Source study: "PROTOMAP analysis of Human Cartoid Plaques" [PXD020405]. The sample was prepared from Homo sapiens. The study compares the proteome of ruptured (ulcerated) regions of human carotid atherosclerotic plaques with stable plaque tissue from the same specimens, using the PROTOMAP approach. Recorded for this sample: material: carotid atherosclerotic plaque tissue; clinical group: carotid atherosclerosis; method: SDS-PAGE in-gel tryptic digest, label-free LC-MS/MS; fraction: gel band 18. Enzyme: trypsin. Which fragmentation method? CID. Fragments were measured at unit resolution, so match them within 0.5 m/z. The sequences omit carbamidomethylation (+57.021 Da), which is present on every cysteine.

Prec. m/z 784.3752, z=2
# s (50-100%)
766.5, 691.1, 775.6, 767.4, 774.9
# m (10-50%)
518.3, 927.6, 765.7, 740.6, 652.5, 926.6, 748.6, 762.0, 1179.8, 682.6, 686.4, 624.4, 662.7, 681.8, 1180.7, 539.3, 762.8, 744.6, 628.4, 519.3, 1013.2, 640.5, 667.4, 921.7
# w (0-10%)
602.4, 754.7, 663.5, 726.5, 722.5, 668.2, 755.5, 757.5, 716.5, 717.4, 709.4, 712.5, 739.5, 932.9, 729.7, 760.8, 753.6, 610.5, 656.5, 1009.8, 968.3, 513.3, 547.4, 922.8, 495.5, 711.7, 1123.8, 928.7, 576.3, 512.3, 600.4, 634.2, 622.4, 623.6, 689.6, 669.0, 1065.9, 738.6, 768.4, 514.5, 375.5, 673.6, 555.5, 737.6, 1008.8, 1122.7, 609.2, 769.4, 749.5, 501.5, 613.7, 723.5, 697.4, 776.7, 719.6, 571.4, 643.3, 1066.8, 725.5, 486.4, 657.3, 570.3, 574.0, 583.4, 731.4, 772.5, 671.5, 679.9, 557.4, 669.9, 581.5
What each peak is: b9-H2O (628.4); precursor-H2O^2 (775.6)
Match: SVGGSGGGSFGDN(deam)LVTR
Estimated confidence: 0.70
Alternative assignments: SVGGSGGGSFGDNLVTR selected as M+1 [0.20]